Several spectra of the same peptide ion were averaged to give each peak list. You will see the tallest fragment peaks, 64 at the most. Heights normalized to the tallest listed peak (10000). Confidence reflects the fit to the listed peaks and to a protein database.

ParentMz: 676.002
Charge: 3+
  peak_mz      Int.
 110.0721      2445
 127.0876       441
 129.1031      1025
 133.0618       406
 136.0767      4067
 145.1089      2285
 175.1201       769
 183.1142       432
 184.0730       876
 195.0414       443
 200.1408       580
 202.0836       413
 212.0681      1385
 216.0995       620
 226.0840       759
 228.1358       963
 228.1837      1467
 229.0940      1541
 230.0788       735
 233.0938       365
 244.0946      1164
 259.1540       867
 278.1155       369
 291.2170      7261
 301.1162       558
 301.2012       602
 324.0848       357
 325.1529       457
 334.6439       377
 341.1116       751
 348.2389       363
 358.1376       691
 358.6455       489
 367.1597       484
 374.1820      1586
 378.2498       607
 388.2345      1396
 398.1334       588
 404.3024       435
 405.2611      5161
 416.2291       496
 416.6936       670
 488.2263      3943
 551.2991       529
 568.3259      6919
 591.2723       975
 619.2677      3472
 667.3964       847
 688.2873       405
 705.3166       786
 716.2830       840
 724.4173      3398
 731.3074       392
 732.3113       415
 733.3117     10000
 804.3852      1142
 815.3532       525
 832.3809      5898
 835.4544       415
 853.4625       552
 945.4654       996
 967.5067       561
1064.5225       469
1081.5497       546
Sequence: (itraq4)-NDNMNVINNEGVYNK(itraq4) (0.99)
Chemical formula: C79[13C]6H136N24[15N]2O29S
Calculated mass: 2024.9829 Da
Explained intensity: 80%
Bond coverage: 14 of 14
Identified fragments:
291.22  y1 +K(itraq4)
405.26  y2 +N
568.33  y3 +Y
667.40  y4 +V
724.42  y5 +G
853.46  y6 +E
967.51  y7 +N
1081.55  y8 +N
259.15  b1 +(itraq4)-N
374.18  b2 +D
488.23  b3 +N
619.27  b4 +M
733.31  b5 +N
832.38  b6 +V
945.47  b7 +I
388.23  y2-NH3
551.30  y3-NH3
835.45  y6-H2O
1064.52  y8-NH3
716.28  b5-NH3
815.35  b6-NH3
591.27  a4
705.32  a5
804.39  a6
200.14  int IN-CO
202.08  int DN-CO
216.10  int NE-CO
226.08  int NE-H2O
228.14  int IN
229.09  int NN
230.08  int DN
244.09  int NE
278.12  int YN
301.12  int NEG
358.14  int NNE
136.08  imm. Y
145.11  whole tag

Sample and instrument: Sample species: Plasmodium falciparum. The spectra were recorded with HCD fragmentation.